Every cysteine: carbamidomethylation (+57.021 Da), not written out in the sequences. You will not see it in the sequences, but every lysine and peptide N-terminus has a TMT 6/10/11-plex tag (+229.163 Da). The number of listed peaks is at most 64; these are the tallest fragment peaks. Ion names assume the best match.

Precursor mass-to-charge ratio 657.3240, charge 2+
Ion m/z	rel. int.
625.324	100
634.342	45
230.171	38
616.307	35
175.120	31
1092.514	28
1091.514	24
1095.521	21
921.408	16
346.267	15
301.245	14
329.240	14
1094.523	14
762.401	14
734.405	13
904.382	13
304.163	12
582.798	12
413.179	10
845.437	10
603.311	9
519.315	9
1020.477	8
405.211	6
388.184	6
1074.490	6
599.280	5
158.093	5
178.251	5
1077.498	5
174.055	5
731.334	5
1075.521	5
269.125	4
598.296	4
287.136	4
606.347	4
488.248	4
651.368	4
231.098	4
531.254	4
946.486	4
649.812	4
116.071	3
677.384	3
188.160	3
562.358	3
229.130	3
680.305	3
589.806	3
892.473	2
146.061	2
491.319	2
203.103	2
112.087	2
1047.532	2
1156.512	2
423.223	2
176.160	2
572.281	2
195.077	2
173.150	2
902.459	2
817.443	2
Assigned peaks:
112.087	R-NH3 immonium
158.093	y_1-NH3+
175.120	y_1+
230.171	cleaved tag
287.136	y_2-NH3+
301.245	a_1+
304.163	y_2+
329.240	b_1+
388.184	y_3-NH3+
405.211	y_3+
488.248	y_4-CH4SO+
491.319	a_2+
519.315	b_2+
606.347	a_3+
616.307	y_5-CH4SO+
625.324	precursor-CH4SO++
634.342	b_3+
680.305	y_5+
731.334	y_6-CH4SO+
734.405	a_4+
762.401	b_4+
845.437	b_5-CH4SO+
921.408	y_7-CH4SO+
946.486	b_6-CH4SO+
Top candidate: VW(kyn)DQM(ox)TER, strong
Theoretical neutral mass: 1312.6284 Da | Precursor mass error: +3.8 ppm | Matched intensity: 61% | Backbone bonds with an ion: 7 of 7 | From protein: Transcriptional regulator, BadM/Rrf2 family (Dhaf_1145, B8G0Y9) | Residues: 110-117 | Taxon: Desulfitobacterium hafniense | Order taken from the database: none

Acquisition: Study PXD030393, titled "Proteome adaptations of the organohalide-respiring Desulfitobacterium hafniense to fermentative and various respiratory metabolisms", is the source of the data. Sample species: Desulfitobacterium hafniense DCB-2. The sample: strain: DCB-2; material: cells; extract: OFF-Gel peptide fraction; fraction: 02. Digestion: trypsin. How were the spectra acquired? On Orbitrap Fusion Lumos, using HCD.